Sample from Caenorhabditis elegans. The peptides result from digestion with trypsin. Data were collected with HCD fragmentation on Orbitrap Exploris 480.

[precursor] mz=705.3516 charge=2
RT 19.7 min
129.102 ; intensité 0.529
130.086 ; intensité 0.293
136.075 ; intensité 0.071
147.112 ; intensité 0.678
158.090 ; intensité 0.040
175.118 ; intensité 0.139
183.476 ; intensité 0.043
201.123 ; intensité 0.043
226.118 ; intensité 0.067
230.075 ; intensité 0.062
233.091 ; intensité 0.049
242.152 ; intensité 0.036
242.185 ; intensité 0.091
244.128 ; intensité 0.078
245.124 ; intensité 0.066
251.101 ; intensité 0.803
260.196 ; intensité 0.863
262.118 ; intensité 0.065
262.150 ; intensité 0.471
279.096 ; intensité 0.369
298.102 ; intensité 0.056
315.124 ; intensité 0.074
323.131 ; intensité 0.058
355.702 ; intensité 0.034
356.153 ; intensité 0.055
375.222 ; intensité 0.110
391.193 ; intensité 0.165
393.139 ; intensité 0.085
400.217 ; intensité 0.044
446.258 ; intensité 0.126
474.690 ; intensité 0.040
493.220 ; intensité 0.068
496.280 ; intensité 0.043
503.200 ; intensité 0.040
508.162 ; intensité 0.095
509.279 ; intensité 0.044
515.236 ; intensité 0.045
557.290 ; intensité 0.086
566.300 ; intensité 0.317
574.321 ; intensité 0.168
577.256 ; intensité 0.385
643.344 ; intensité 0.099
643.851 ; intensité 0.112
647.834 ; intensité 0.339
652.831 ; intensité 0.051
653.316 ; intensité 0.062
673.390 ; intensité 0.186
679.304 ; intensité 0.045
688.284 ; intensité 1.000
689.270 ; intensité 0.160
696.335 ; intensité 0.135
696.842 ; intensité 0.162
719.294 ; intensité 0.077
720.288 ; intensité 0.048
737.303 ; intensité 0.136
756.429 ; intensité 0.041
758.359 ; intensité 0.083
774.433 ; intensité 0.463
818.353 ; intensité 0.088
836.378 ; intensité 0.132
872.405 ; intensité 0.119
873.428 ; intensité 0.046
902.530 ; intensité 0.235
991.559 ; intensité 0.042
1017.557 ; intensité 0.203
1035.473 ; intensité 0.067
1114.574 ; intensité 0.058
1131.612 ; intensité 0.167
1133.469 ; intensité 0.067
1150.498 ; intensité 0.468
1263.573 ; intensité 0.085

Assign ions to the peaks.
129.102,y1-H2O
130.086,y1-NH3
136.075,imm. Y
147.112,y1
201.123,int. TV
230.075,int. ND
242.185,y2-H2O
244.128,int. DK
251.101,a2
260.196,y2
279.096,b2
375.222,y3
393.139,b3
400.217,int. TVQA
446.258,y4
508.162,b4
509.279,y9++
557.290,y5-NH3
566.300,y10++
574.321,y5
647.834,y11++
673.390,y6
696.335,prec-H2O++
696.842,prec-NH3++
719.294,b6-H2O
720.288,b6-NH3
737.303,b6
756.429,y7-H2O
774.433,y7
818.353,b7-H2O
836.378,b7
902.530,y8
1017.557,y9
1035.473,b9
1114.574,y10-NH3
1131.612,y10
1133.469,b10-NH3
1150.498,b10
1263.573,b11

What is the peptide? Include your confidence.
DYNDKTVQADIK
Assignment confidence: high

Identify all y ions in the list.
y1, y2, y3, y4, y5, y6, y7, y8, y9, y10 and y11.

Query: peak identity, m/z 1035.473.
The signal at m/z 1035.473 is annotated b9: the first 9 residues (DYNDKTVQA), charge 1+.

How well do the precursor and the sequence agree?
The expected m/z is 705.3490, making the error +3.7 ppm.

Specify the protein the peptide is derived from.
Heat shock 70 kDa protein C (hsp-3, P27420), residues 108 to 119.